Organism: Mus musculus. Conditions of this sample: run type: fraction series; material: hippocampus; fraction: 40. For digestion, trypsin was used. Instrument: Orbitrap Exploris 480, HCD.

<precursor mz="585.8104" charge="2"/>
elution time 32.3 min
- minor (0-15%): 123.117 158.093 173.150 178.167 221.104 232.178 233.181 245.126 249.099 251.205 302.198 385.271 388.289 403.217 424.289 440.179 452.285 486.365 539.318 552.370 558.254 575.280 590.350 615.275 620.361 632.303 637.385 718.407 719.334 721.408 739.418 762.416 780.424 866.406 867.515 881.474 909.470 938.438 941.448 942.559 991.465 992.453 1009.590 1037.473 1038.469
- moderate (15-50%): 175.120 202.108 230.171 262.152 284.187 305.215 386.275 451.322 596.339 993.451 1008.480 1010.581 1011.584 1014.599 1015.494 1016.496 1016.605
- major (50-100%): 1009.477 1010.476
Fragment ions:
ion	m/z
y1-NH3	158.093
y1	175.120
y2-NH3	245.126
y2	262.152
whole tag	305.215
a1	424.289
b1	452.285
b2	539.318
y5-NH3	558.254
y5	575.280
b3	596.339
y6-NH3	615.275
y6	632.303
y7	719.334
b5-H2O	762.416
b5	780.424
a6	881.474
b6	909.470
Rank 1: [TMTpro]-FSGPSESR (almost certain)
Modified residues: a TMTpro tag on the N-terminus
Molecular formula: C44[13C]7H80N12[15N]2O17
Mass error: +5.2 ppm
Explained intensity: 25%
Bonds covered: 6 of 7
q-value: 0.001
Order not fixed by the main ion series: P4-S5